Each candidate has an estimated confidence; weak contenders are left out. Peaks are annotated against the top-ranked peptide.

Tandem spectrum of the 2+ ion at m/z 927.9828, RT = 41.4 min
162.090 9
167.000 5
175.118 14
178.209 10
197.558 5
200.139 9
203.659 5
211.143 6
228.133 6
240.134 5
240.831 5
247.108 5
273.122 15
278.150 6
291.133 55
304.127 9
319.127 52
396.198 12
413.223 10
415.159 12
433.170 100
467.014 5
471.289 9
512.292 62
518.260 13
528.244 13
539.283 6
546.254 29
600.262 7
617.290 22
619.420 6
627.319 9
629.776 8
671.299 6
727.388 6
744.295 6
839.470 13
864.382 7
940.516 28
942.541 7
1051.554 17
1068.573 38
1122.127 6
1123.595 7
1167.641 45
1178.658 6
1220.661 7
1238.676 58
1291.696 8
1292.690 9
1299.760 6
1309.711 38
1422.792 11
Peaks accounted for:
  175.118 y1
  200.139 int NL-CO
  228.133 int NL
  291.133 a2
  319.127 b2
  396.198 y3-NH3
  413.223 y3
  415.159 b3-H2O
  433.170 b3
  512.292 y4
  518.260 a4
  528.244 b4-H2O
  546.254 b4
  600.262 b5-NH3
  617.290 b5
  627.319 y5
  671.299 b6-NH3
  839.470 y7
  940.516 y8
  1051.554 y9-NH3
  1068.573 y9
  1167.641 y10
  1220.661 y11-H2O
  1238.676 y11
  1291.696 y12-H2O
  1292.690 y12-NH3
  1309.711 y12
  1422.792 y13
Possible peptides:
#1 (+26)-EYNLAAVQTIVDVHTR, moderate, 80%
#2 other, very low, 20%
Observed mass: 1853.951 Da

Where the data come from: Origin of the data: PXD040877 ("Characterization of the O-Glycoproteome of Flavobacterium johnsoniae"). Organism(s): Flavobacterium johnsoniae UW101. Experimental condition: strain: UW101; material: soluble fraction; extract: SDS-PAGE gel bands, trypsin digest. Proteolysis was carried out with trypsin. The data come from Orbitrap Fusion Lumos.